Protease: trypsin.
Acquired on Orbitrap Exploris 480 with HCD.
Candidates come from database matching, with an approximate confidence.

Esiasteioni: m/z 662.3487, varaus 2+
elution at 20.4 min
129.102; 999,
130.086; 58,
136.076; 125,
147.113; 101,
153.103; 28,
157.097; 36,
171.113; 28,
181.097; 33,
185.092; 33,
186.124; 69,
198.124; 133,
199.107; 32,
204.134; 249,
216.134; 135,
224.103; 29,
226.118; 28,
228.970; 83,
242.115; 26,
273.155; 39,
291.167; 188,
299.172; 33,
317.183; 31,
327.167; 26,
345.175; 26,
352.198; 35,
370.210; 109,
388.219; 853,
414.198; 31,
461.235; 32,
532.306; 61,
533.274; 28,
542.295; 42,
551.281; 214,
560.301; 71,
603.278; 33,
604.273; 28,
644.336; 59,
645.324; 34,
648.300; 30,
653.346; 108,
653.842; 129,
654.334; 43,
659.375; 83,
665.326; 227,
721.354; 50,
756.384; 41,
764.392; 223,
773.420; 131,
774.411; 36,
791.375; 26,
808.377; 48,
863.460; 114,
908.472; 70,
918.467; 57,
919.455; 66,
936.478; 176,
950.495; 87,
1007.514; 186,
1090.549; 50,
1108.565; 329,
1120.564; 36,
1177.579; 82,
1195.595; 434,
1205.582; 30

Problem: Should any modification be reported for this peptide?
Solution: No, none to report.

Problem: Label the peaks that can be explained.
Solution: 129.10 -> y1-H2O+ | 388.22 -> y4+ | 1195.60 -> y12+ | 1108.57 -> y11+ | 204.13 -> y2+ | 665.33 -> y6+ | 764.39 -> y7+ | 551.28 -> y5+ | 291.17 -> y3+ | 1007.51 -> y10+ | 936.48 -> b9+ | 216.13 -> b2+ | 198.12 -> b2-H2O+ | 773.42 -> b8+ | 653.84 -> precursor-H2O++ iso1 | 136.08 -> immonium Y | 863.46 -> y8+ | 370.21 -> y4-H2O+ | 653.35 -> precursor-H2O++ | 147.11 -> y1+ | 950.50 -> y9+ | 659.38 -> b7+ | 1177.58 -> b12+ | 560.30 -> b6+ | 186.12 -> y2-H2O+ | 919.46 -> b9-NH3+ | 532.31 -> a6+ | 130.09 -> y1-NH3+ | 918.47 -> b9-H2O+ | 1090.55 -> y11-H2O+ | 542.30 -> b6-H2O+ | 756.38 -> b8-NH3+ | 273.16 -> y3-H2O+ | 157.10 -> internal-PS-CO | 1120.56 -> b11+ | 299.17 -> b3-H2O+ | 185.09 -> internal-PS | 461.24 -> b5+ | 199.11 -> b2-NH3+ | 317.18 -> b3+ | 648.30 -> y6-NH3+ | 224.10 -> internal-PSG-H2O | 533.27 -> y5-H2O+ | 345.18 -> internal-TGSV | 242.12 -> internal-PSG

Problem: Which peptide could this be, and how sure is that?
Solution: KSTGSVVNYPSGK, probability 99%

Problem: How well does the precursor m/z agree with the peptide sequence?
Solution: Error in ppm: -0.1 (calculated m/z 662.3488).